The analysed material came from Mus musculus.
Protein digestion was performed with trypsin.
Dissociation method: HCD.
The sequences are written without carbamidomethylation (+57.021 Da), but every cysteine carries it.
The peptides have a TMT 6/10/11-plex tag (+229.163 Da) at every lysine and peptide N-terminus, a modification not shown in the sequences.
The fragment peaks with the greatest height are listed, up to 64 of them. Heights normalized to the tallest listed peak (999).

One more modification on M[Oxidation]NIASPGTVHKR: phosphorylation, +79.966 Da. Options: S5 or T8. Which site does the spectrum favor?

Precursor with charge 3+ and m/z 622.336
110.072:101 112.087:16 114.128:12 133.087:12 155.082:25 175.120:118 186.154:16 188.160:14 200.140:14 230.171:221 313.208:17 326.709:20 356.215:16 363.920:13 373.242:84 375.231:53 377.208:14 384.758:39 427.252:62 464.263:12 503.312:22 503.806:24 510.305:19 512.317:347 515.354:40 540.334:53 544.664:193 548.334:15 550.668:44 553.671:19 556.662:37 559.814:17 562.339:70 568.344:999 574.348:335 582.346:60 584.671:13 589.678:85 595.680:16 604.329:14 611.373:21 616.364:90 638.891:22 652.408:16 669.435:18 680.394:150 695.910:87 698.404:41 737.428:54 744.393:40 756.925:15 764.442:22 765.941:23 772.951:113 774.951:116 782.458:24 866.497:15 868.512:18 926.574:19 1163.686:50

Site = S5; peptide = M[Oxidation]NIAS[Phospho]PGTVHKR. The ion evidence from y7²⁺ at 512.317 and y6 at 926.574 matches a modified S5 and not a modification on T8.

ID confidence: 0.99
Identified fragments: imm(H) (110.072), imm(R-NH3) (112.087), y1 (175.120), whole tag (230.171), y3-NH3²⁺ (326.709), b1 (377.208), y4²⁺ (384.758), b2-CH4SO (427.252), y7-H2O²⁺ (503.312), y7-NH3²⁺ (503.806), y7²⁺ (512.317), y2-NH3 (515.354), b3-CH4SO (540.334), y9-H3PO4²⁺ (582.346), precursor-H3PO4³⁺ (589.678), b3 (604.329), b4-CH4SO (611.373), y10-H3PO4²⁺ (638.891), y3-NH3 (652.408), y3 (669.435), y11-H3PO4²⁺ (695.910), b5-H3PO4 (744.393), y6 (926.574), y9-H3PO4 (1163.686)